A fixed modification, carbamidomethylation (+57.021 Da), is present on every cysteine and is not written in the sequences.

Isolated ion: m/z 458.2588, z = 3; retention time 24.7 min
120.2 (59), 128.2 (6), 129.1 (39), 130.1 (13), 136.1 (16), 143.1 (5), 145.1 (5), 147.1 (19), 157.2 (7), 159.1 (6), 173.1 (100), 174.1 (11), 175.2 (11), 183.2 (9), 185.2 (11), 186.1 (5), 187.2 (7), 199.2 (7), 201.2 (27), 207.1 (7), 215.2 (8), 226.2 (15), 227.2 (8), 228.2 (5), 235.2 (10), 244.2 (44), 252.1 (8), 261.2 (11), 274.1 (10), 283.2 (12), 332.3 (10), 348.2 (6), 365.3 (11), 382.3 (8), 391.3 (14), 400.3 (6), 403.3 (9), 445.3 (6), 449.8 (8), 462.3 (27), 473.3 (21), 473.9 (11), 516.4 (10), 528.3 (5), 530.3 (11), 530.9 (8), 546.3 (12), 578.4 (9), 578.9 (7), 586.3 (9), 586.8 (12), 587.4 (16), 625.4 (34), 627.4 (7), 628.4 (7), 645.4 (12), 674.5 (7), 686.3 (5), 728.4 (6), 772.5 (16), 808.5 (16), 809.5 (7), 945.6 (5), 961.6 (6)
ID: SLINHYVTLANK (confident, 99%)
Modifications: none | Chemical formula: C62H101N17O18 | Calculated monoisotopic mass: 1371.7510 Da | Precursor error: +2.6 ppm | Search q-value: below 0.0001 | From protein: Vitamin B12-dependent ribonucleotide reductase (Nmar_1627, A9A645) | Location: 213-224 | Organism: Nitrosopumilus maritimus | Neutral mass: 1371.755 Da
What each peak is: 147.1: y1, 261.2: y2, 332.3: y3, 445.3: y4, 546.3: y5, 645.4: y6, 808.5: y7, 945.6: y8, 473.3: y8(2+), 530.3: y9(2+), 586.8: y10(2+), 201.2: b2, 283.2: b5(2+), 728.4: b6, 129.1: y1-H2O, 244.2: y2-NH3, 528.3: y5-H2O, 627.4: y6-H2O, 183.2: b2-H2O, 173.1: a2, 400.3: a4, 136.1: Y immonium

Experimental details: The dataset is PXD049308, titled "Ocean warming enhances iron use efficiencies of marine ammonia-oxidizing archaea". Derived from Nitrosopumilus maritimus SCM1. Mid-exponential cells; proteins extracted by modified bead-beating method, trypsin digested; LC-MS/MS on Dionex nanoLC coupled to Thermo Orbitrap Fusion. Sample details: strain: SCM1; material: whole cells; medium: trace metal clean medium with 1 mM ammonia. The sample was digested using trypsin. Mass spectrometer used: Orbitrap Fusion. MS2 resolution: low (0.5 m/z tolerance).